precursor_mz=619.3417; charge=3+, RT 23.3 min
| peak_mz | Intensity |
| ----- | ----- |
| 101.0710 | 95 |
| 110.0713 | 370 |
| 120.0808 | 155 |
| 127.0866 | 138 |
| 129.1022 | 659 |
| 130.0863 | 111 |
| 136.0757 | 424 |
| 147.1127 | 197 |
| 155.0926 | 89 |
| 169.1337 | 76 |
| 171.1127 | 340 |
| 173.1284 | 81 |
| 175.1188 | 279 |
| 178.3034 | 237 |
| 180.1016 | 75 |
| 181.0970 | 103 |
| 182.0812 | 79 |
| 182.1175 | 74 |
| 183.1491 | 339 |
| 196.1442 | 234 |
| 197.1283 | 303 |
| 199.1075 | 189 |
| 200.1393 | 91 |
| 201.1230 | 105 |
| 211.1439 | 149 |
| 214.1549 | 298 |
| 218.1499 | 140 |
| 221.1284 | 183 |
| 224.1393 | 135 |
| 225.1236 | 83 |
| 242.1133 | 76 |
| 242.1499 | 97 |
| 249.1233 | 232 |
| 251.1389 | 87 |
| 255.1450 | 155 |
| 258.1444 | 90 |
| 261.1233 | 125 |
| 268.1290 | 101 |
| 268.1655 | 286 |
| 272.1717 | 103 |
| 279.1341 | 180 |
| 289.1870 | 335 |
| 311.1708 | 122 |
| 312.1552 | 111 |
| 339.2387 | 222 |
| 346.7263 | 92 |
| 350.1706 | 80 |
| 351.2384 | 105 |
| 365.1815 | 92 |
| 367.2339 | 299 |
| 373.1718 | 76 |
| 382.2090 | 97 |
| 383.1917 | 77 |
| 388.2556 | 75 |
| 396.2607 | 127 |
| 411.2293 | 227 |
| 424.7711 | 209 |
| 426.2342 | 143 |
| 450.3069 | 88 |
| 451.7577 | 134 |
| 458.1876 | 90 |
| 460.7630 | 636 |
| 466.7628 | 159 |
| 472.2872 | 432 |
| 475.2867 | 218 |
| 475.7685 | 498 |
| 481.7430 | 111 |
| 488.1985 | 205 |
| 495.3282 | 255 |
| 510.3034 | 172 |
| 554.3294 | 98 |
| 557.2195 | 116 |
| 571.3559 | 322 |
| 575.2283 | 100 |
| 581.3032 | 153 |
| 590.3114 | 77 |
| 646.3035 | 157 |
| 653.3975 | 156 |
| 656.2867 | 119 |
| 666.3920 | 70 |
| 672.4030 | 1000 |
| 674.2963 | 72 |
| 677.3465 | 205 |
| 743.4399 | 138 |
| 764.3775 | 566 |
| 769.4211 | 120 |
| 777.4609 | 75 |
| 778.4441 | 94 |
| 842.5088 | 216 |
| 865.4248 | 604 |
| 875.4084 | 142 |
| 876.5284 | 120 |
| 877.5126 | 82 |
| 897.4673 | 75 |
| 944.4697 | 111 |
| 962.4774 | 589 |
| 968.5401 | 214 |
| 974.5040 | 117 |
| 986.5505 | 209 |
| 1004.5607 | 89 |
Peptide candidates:
1. QLSAKPIGVPTSSDSVAAK	0.99
Elemental formula: C80H138N22O28; Mass error: -1.0 ppm; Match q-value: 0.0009; Order not fixed by the main ion series: Q1-L2, S3-V9
What each peak is:
101.0710	a1
129.1022	y1-H2O
130.0863	y1-NH3
147.1127	y1
200.1393	y2-H2O
201.1230	y2-NH3
214.1549	a2
218.1499	y2
224.1393	b2-H2O
225.1236	b2-NH3
242.1499	b2
258.1444	internal SVA
268.1655	internal PIG
289.1870	y3
311.1708	b3-H2O
312.1552	b3-NH3
339.2387	internal KPI
367.2339	internal PIGV
373.1718	internal PTSS
382.2090	b4-H2O
383.1917	b4-NH3
388.2556	y4
396.2607	internal KPIG
475.2867	y5
481.7430	y10 2+
488.1985	internal PTSSD
510.3034	b5-H2O
575.2283	internal PTSSDS
590.3114	y6
677.3465	y7
764.3775	y8
777.4609	b8-H2O
778.4441	b8-NH3
865.4248	y9
876.5284	b9-H2O
877.5126	b9-NH3
944.4697	y10-H2O
962.4774	y10

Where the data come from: The biological material was derived from Scylla paramamosain. Digestion of the proteins employed trypsin. Fragmentation: HCD; instrument: Orbitrap Fusion Lumos.